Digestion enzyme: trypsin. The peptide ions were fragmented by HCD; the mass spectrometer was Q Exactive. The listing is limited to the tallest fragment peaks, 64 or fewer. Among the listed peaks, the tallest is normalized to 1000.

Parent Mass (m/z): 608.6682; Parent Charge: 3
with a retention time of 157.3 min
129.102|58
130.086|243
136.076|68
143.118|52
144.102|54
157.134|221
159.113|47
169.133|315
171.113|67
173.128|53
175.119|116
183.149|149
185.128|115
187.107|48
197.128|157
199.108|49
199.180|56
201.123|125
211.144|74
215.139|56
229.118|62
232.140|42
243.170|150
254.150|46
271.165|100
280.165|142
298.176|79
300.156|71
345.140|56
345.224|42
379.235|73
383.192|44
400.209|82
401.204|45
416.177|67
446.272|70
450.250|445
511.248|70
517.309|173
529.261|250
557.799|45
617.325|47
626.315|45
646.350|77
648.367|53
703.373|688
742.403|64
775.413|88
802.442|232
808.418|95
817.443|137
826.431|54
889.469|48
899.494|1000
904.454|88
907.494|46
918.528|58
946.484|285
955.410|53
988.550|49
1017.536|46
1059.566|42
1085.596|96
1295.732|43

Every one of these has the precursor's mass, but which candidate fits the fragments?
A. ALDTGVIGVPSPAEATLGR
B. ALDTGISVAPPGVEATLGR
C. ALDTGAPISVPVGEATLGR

The answer is C. b and y ions that find a matching peak: 9 for A, 12 for B and 19 for C.

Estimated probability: 99%
Peak assignments: {"y_1": 175.119, "y_2": 232.140, "y_3": 345.224, "y_4": 446.272, "y_5": 517.309, "y_6": 646.350, "y_7": 703.373, "y_8": 802.442, "y_9": 899.494, "y_9^2": 450.250, "y_11": 1085.596, "y_13": 1295.732, "y_13^2": 648.367, "b_2": 185.128, "b_3": 300.156, "b_4": 401.204, "b_6": 529.261, "b_7": 626.315, "b_9": 826.431, "b_4-18": 383.192, "b_6-18": 511.248, "b_9-18": 808.418, "b_10-18": 907.494, "a_2": 157.134, "internal-LG-28": 143.118, "internal-SV-28": 159.113, "internal-VP-28": 169.133, "internal-LG": 171.113, "internal-IS-28": 173.128, "internal-PI-28": 183.149, "internal-SV": 187.107, "internal-VP": 197.128, "internal-IS": 201.123, "internal-PI": 211.144, "internal-TL": 215.139, "internal-LD": 229.118, "internal-PVG": 254.150, "internal-PIS-18": 280.165, "internal-PIS": 298.176, "internal-DTGA": 345.140}